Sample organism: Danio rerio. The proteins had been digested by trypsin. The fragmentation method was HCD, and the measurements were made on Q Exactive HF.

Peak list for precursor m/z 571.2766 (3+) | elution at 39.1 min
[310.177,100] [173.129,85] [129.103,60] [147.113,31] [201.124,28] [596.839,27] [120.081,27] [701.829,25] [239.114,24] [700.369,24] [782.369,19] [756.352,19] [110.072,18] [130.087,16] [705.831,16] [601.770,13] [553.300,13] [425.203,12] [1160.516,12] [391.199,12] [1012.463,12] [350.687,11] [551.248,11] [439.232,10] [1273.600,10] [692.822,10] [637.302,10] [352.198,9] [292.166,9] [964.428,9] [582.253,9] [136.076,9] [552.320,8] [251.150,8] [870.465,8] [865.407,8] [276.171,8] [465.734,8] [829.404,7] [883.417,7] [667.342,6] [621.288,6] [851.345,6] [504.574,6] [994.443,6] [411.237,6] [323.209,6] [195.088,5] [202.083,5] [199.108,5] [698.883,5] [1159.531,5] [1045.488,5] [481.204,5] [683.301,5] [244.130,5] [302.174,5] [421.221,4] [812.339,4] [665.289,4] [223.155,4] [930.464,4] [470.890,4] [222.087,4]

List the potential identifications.
SLTHLDDTEFKDYK (near certain)

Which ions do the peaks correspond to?
y1: 147.113
y2: 310.177
y3: 425.203
y4: 553.300
y5: 700.369
y5++: 350.687
y6: 829.404
y7: 930.464
y7++: 465.734
y8: 1045.488
y9: 1160.516
y10: 1273.600
y10++: 637.302
y11++: 705.831
y11+++: 470.890
y12++: 756.352
y12+++: 504.574
b2: 201.124
b3: 302.174
b4: 439.232
b5: 552.320
b6: 667.342
b7: 782.369
b8: 883.417
b9: 1012.463
b10: 1159.531
b12++: 701.829
y1-H2O: 129.103
y1-NH3: 130.087
y2-H2O: 292.166
b4-H2O: 421.221
b8-H2O: 865.407
b9-H2O: 994.443
b12-H2O++: 692.822
a2: 173.129
a4: 411.237
int(HL-CO): 223.155
int(TH): 239.114
int(KD): 244.130
int(HL): 251.150
int(FK): 276.171
int(LTH): 352.198
int(FKD): 391.199
int(HLDD): 481.204
H immonium: 110.072
F immonium: 120.081
Y immonium: 136.076